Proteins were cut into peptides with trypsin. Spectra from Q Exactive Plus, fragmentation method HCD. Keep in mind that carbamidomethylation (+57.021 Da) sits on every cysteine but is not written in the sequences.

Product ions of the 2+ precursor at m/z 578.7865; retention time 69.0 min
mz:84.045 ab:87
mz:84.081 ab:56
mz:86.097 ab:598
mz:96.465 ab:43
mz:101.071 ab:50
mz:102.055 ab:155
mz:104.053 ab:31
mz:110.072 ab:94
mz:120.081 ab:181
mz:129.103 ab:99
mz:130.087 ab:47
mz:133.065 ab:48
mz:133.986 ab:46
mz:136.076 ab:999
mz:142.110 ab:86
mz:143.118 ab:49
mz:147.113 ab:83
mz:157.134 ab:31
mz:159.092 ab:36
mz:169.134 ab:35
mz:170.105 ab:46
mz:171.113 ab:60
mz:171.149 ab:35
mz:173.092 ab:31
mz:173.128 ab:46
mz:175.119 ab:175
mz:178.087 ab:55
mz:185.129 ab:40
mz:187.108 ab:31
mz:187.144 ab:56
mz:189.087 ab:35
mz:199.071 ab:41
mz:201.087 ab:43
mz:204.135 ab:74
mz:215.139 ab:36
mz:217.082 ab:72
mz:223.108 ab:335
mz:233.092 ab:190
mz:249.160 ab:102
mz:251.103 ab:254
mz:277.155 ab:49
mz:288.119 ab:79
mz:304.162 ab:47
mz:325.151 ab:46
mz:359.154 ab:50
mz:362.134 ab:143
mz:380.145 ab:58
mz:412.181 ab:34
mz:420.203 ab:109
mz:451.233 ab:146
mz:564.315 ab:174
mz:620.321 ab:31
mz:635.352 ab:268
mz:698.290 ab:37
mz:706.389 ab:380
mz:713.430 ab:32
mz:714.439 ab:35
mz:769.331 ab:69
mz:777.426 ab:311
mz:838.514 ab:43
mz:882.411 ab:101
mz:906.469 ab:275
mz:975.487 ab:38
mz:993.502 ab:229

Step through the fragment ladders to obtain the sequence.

With m/z 578.7865 and charge 2+, the precursor has a neutral mass of 1155.558 Da.

y series read C-terminus first; origin at water plus a proton (19.018):
y1 175.119: +156.101 = R
y2 304.162: +129.043 = E
y3 451.233: +147.071 = F
y4 564.315: +113.082 = L/I
y5 635.352: +71.037 = A
y6 706.389: +71.037 = A
y7 777.426: +71.037 = A
y8 906.469: +129.043 = E
y9 993.502: +87.033 = S
Gap between the last y ion and the whole peptide (MH+): 163.06 = Y

b ions, from the N-terminus, starting at a proton (1.007):
b2 251.103: +250.096 = possibly S + Y (order not shown)
b3 380.145: +129.042 = E

The matched peptide is YSEAAALFER, calculated mass 1155.556 Da. These steps cannot tell L from I.

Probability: 0.99
Assignments:
* 136.076 = immonium Y
* 86.097 = immonium L/I
* 706.389 = y6
* 223.108 = a2
* 777.426 = y7
* 906.469 = y8
* 635.352 = y5
* 251.103 = b2
* 993.502 = y9
* 233.092 = b2-H2O
* 120.081 = immonium F
* 175.119 = y1
* 564.315 = y4
* 102.055 = immonium E
* 451.233 = y3
* 362.134 = b3-H2O
* 84.045 = immonium E-H2O
* 288.119 = int(SEA)
* 217.082 = int(SE)
* 380.145 = b3
* 359.154 = int(SEAA)
* 304.162 = y2
* 201.087 = int(EA)
* 199.071 = int(SE-H2O)
* 185.129 = int(AL)
* 975.487 = y9-H2O
* 189.087 = int(SE-CO)
* 173.092 = int(EA-CO)
* 157.134 = int(AL-CO)